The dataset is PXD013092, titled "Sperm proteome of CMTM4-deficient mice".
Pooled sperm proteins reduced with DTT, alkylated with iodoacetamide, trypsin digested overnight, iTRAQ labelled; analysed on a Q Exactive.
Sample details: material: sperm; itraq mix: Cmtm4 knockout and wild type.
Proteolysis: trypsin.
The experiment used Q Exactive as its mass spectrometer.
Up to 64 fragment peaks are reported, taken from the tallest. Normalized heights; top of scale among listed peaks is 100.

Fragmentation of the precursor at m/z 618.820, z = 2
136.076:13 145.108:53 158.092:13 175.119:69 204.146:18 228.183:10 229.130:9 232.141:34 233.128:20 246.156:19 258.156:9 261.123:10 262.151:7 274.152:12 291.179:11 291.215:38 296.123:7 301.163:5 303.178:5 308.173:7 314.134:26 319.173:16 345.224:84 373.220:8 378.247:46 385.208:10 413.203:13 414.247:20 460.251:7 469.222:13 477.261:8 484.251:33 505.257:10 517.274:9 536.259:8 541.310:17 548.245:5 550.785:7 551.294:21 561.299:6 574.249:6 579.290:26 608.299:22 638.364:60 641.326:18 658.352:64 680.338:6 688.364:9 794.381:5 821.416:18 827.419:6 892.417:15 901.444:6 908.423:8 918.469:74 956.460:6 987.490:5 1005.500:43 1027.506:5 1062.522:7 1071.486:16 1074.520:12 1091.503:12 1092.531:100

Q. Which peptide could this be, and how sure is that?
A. (+144.10)-SSPYPTDVAR, probability 0.99

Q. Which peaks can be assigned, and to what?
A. immonium Y = 136.076 | whole tag = 145.108 | y1-NH3 = 158.092 | y1 = 175.119 | a1 = 204.146 | y2-NH3 = 229.130 | b1 = 232.141 | internal-PY-CO = 233.128 | y2 = 246.156 | internal-PY = 261.123 | a2 = 291.179 | internal-PTD-H2O = 296.123 | b2-H2O = 301.163 | internal-PTD = 314.134 | b2 = 319.173 | y3 = 345.224 | internal-PTDV = 413.203 | y4 = 460.251 | a4 = 551.294 | y5 = 561.299 | internal-PYPTD = 574.249 | b4 = 579.290 | y6-NH3 = 641.326 | y6 = 658.352 | y7 = 821.416 | b7 = 892.417 | y8-NH3 = 901.444 | y8 = 918.469 | y9-H2O = 987.490 | y9 = 1005.500 | b9 = 1062.522